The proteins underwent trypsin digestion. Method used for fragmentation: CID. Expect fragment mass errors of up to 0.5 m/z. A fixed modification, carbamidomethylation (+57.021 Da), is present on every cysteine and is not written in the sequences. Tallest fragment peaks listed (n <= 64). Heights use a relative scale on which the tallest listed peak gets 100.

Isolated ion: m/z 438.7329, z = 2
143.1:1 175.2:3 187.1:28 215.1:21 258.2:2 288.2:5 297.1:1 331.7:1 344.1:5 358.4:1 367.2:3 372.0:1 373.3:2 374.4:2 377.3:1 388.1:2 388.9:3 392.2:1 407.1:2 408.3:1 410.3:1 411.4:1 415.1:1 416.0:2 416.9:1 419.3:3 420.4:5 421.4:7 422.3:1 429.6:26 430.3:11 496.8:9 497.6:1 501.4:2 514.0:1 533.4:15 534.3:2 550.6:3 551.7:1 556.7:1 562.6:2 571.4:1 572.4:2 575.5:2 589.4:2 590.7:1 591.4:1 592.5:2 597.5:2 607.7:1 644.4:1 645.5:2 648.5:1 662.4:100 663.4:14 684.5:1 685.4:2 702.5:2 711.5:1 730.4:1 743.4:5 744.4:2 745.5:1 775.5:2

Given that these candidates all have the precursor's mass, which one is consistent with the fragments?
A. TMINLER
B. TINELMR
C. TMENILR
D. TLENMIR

(D)

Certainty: secure
Fragment matches: 175.2 -> y1, 187.1 -> a2, 215.1 -> b2, 288.2 -> y2, 344.1 -> b3, 419.3 -> y3, 429.6 -> prec-18^2, 533.4 -> y4, 534.3 -> y4 13C, 589.4 -> b5, 662.4 -> y5, 663.4 -> y5 13C, 702.5 -> b6